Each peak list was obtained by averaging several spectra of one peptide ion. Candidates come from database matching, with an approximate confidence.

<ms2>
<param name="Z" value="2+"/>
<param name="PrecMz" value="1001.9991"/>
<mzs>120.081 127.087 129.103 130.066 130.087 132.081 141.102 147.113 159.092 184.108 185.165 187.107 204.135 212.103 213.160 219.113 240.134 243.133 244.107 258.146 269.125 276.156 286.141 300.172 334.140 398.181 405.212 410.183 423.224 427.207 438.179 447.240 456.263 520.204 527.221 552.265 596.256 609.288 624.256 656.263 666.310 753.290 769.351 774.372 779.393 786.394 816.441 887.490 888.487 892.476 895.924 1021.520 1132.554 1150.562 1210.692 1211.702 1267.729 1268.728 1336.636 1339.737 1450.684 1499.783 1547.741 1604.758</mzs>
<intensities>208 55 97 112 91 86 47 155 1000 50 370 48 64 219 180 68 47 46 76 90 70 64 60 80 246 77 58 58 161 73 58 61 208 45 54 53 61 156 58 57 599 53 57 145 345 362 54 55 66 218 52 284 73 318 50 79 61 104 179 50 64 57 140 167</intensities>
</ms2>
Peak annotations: 120.081: immonium F; 129.103: y1-H2O+; 130.087: y1-NH3+; 147.113: y1+; 159.092: immonium W; 184.108: int. PN-CO; 185.165: a2+; 212.103: int. PN; 213.160: b2+; 243.133: int. EL; 244.107: int. WG; 258.146: y2-H2O+; 269.125: int. GPN; 276.156: y2+; 300.172: int. IW; 334.140: int. GEF; 398.181: int. PNW; 405.212: y3-H2O+; 423.224: y3+; 456.263: b4+; 527.221: int. PNWE; 552.265: y4+; 609.288: y5+; 656.263: int. PNWEE; 666.310: y6+; 769.351: int. PNWEEL; 774.372: y13++; 779.393: y7+; 892.476: y8+; 895.924: y15++; 1021.520: y9+; 1132.554: y10-H2O+; 1150.562: y10+; 1336.636: y11+; 1450.684: y12+; 1547.741: y13+; 1604.758: y14+
Shortlist:
  VIWGPNWEELLGGEFEK: confident
Modifications: none
Chemical formula: C95H135N21O27
Bond coverage: 15 of 16
Protein match: Respiratory nitrate reductase 2 beta chain (narY, P19318)
Residues whose order the peaks leave open: V1-I2

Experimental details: Sample species: Escherichia coli. Fragmentation by HCD.